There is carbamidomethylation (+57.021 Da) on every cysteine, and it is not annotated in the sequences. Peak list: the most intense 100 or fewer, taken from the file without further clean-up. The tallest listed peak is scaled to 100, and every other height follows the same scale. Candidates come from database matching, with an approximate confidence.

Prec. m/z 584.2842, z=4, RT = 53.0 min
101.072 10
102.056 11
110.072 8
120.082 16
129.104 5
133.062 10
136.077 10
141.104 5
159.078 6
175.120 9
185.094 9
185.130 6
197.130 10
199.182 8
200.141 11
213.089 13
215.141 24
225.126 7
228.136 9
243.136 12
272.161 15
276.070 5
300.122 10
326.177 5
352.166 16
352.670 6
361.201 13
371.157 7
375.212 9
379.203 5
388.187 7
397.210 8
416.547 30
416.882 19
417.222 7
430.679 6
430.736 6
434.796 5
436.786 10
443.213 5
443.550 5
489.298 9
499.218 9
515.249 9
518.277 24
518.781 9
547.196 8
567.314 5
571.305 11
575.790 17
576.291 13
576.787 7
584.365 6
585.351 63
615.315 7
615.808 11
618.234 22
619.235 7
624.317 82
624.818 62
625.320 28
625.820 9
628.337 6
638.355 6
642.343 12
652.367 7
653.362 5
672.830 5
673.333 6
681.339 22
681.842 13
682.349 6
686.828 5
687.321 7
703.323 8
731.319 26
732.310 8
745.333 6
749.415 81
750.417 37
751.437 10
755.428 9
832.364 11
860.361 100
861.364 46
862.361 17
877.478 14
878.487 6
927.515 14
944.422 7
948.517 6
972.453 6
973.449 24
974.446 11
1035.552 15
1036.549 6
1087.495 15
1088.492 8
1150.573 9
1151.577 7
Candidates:
1. DCDRAIEINPDSAQPYKWR [high, 99%]
Elemental formula: C100H152N30O33S
Error: +9.3 ppm
Explained intensity: 74%
Bonds covered: 16 of 18
Precursor neutral mass: 2333.108 Da
Residues the ladder does not order: D1-C2, D3-R4
What each peak is:
y1	175.120
y2	361.201
y3	489.298
y4	652.367
y5	749.415
y5^2+	375.212
y6	877.478
y7	948.517
y8	1035.552
y8^2+	518.277
y9	1150.573
y9^2+	575.790
y10^2+	624.317
y10^3+	416.547
y11^2+	681.339
b2	276.070
b4	547.196
b5	618.234
b6	731.319
b7	860.361
b8	973.449
b9	1087.495
y10-H2O^2+	615.315
y10-NH3^2+	615.808
y11-NH3^2+	672.830
a6	703.323
a7	832.364
internal-SA	159.078
internal-PD-CO	185.094
internal-AI	185.130
internal-IN-CO	200.141
internal-PD	213.089
internal-IE-CO	215.141
internal-IE-H2O	225.126
internal-IN	228.136
internal-IE	243.136
internal-PDS	300.122
internal-PDSA	371.157
internal-PDSAQ	499.218
immonium Q	101.072
immonium E	102.056
immonium Y	136.077
y10^3+ isotope	416.882
y8^2+ isotope	518.781
y9^2+ isotope	576.291
b5 isotope	619.235
y10^2+ isotope	624.818
y10^2+ 2nd isotope	625.320
y10^2+ 3rd isotope	625.820
y11-NH3^2+ isotope	673.333
y11^2+ isotope	681.842
y11^2+ 2nd isotope	682.349
y5 isotope	750.417
b7 isotope	861.364
b7 2nd isotope	862.361
y6 isotope	878.487
b8 isotope	974.446
y8 isotope	1036.549
b9 isotope	1088.492
y9 isotope	1151.577

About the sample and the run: The sample derives from Homo sapiens. Sample conditions: extract: whole proteome; method: triplex SILAC (light/medium/heavy), basic reversed-phase fractionation, Q Exactive; silac mix: light lenalidomide 1 uM, medium lenalidomide 10 uM, heavy DMSO; fraction: 01. Fragmentation type: HCD.